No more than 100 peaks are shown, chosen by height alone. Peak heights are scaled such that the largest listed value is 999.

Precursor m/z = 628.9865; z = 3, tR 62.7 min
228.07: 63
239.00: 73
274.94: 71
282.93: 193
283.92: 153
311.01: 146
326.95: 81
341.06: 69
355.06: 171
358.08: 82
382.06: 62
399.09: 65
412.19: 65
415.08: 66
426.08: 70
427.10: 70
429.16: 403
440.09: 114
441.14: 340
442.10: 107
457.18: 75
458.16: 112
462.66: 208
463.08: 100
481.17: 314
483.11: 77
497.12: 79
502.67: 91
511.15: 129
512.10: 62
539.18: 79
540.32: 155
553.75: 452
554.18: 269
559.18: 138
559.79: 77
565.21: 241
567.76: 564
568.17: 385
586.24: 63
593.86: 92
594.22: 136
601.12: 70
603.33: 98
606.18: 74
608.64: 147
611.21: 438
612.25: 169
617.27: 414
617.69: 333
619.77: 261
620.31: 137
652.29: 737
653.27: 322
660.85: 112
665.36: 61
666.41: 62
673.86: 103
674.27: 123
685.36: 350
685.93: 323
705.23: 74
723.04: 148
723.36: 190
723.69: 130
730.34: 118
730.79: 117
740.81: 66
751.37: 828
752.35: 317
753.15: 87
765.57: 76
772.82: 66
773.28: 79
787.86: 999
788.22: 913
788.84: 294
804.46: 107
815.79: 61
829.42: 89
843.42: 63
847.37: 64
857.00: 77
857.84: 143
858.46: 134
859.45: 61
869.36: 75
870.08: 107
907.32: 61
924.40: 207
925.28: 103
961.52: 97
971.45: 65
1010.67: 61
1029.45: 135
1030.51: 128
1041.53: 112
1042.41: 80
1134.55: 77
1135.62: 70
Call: FYDLNRDPIVSPYTGK
ID confidence: 99%
Next best: none found
Modifications: none | Chemical formula: C87H129N21O26 | Error: -2.2 ppm | Intensity explained: 35% | Bonds covered: 8 of 15 | Residues whose order the peaks leave open: F1-Y2, N5-D7, P8-I9, P12-G15
Peak annotations:
m/z 311.01: b2
m/z 426.08: b3
m/z 462.66: b7²⁺
m/z 481.17: y9²⁺
m/z 511.15: b8²⁺ or a4
m/z 539.18: b4
m/z 565.21: y5
m/z 567.76: b9²⁺
m/z 617.69: b10²⁺
m/z 652.29: y6
m/z 660.85: b11²⁺
m/z 673.86: y12²⁺
m/z 730.34: y13²⁺
m/z 751.37: y7
m/z 752.35: y7+i
m/z 787.86: y14²⁺
m/z 870.08: b15²⁺
m/z 907.32: b7-NH3
m/z 924.40: b7
m/z 925.28: b7+i
m/z 961.52: y9
m/z 1134.55: b9
m/z 1135.62: b9+i

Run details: Taxonomy: Rhizobium cf. leguminosarum. The sample: material: whole cell lysate; treatment: sulfoquinovose. Peptides were produced with trypsin as the protease. These are CID spectra acquired on LTQ Orbitrap Elite. Low-resolution MS/MS; allow 0.5 m/z on fragment masses.